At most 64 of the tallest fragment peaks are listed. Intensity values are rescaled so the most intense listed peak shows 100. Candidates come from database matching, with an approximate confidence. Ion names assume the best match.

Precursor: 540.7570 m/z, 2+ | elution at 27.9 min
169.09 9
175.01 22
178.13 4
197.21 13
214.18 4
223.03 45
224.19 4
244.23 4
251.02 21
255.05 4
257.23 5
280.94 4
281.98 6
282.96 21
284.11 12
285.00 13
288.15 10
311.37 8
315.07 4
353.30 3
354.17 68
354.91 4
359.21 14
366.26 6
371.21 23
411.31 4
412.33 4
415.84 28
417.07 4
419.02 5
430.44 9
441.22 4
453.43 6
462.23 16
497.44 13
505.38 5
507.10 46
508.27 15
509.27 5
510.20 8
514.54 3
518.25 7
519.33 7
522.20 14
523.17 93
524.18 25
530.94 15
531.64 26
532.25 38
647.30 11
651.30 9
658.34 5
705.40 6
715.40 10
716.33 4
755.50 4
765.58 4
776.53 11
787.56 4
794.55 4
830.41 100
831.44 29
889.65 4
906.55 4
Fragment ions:
175.01,y1 +R
288.15,y2 +I
359.21,y3 +A
430.44,y4 +A
658.34,y6 +NN
715.40,y7 +G
830.41,y8 +D
415.84,y8 2+
497.44,y9 2+ +Y
251.02,b2 +SY
366.26,b3 +D
651.30,b6 +GNN
223.03,a2
531.64,p-H2O 2+
716.33,y7 isotope
831.44,y8 isotope
Assignment: SYDGNNAAIR - 0.99
Chemical formula: C44H69N15O17
Precursor error: -0.1 ppm
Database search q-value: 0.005
From protein: Neutral metalloproteinase (HNR31_000623, A0A7V9Z4I5)
Location: 326-335
Organism: Thermaerobacillus caldiproteolyticus

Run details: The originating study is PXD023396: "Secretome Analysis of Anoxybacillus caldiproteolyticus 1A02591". Species sampled: Thermaerobacillus caldiproteolyticus. The sample: strain: 1A02591; material: culture supernatant (secretome); medium: casein medium (0.3% casein, 0.2% yeast extract, artificial seawater, pH 7.5); time: 12 h growth at 55°C; extract: TCA/acetone precipitated proteins, trypsin digest; genome: JAEILW000000000. Proteolysis was carried out with trypsin. Run on LTQ Orbitrap Elite, fragmented with CID. Fragment masses are of low resolution, good to about 0.5 m/z.